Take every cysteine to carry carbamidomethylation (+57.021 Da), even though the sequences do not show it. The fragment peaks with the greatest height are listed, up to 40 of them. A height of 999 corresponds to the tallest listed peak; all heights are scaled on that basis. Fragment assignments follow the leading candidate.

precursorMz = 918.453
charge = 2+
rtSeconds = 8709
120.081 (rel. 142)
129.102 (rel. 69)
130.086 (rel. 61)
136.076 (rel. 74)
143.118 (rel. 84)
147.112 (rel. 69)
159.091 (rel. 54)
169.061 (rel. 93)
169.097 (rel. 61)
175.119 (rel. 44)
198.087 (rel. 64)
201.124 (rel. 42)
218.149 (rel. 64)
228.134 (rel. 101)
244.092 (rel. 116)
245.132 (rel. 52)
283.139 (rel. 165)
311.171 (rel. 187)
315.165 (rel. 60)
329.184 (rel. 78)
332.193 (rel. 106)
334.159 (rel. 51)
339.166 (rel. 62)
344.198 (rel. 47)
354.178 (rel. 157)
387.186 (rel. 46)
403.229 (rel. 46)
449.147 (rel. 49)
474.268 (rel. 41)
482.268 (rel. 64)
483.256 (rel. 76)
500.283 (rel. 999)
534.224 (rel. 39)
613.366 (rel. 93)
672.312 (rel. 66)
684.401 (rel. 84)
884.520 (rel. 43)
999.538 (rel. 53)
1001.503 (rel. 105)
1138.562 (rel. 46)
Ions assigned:
147.112  y1
218.149  y2
332.193  y3
403.229  y4
500.283  y5
613.366  y6
684.401  y7
884.520  y9
999.538  y10
244.092  b3
129.102  y1-H2O
130.086  y1-NH3
201.124  y2-NH3
315.165  y3-NH3
483.256  y5-NH3
169.061  b2-H2O
339.166  b4-H2O
672.312  b6-H2O
169.097  internal PA
228.134  internal GGI
283.139  internal PAN
354.178  internal PANA
387.186  internal DSLA
449.147  internal WM(+15.99)D
120.081  Imm-F
159.091  Imm-W
Likeliest peptide: EGGIFWM(+15.99)DSLAIPANAK (99%)
Calculated monoisotopic mass: 1834.8924 Da
Bond coverage: 10 of 16
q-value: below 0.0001
Protein: Putrescine-binding periplasmic protein (potD, B4EYH9)
Order not fixed by the main ion series: E1-G3, I4-M7, S9-L10

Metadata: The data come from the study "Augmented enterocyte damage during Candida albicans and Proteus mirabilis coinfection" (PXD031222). Species in the dataset: Candida albicans and Proteus mirabilis HI4320. Sample conditions: strain: HI4320; medium: KBM cell culture medium; treatment: none (unconditioned medium); time: 5 h. The peptides come from proteins digested with trypsin. Mass spectrometer: Q Exactive HF.